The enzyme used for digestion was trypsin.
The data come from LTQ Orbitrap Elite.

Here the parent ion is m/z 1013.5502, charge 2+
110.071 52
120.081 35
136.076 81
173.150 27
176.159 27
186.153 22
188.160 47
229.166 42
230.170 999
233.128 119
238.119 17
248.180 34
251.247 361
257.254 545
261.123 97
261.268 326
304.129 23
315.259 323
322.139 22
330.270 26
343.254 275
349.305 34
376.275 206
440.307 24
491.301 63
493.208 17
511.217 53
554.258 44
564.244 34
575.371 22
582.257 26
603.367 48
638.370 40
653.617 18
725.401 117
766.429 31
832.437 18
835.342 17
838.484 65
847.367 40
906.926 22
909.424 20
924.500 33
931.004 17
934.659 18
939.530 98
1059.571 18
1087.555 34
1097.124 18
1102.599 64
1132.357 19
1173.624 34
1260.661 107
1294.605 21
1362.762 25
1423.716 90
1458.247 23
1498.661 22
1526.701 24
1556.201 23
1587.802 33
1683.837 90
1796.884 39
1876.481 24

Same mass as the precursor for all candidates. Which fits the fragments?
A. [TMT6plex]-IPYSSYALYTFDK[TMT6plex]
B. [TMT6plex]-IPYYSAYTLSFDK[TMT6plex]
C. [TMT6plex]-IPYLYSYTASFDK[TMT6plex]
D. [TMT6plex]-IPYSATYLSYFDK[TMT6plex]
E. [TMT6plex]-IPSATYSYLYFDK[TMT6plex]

[TMT6plex]-IPYYSAYTLSFDK[TMT6plex], choice B.

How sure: 99%
Peak identities: 120.081 is imm. F, 136.076 is imm. Y, 230.170 is cleaved tag, 304.129 is int(YSA-H2O), 315.259 is a1, 322.139 is int(YSA), 343.254 is b1, 376.275 is y1, 440.307 is b2, 491.301 is y2, 511.217 is int(PYYS), 575.371 is a3, 582.257 is int(PYYSA), 603.367 is b3, 638.370 is y3, 725.401 is y4, 766.429 is b4, 838.484 is y5, 924.500 is b6, 939.530 is y6, 1059.571 is a7, 1087.555 is b7, 1102.599 is y7, 1173.624 is y8, 1260.661 is y9, 1423.716 is y10, 1683.837 is y12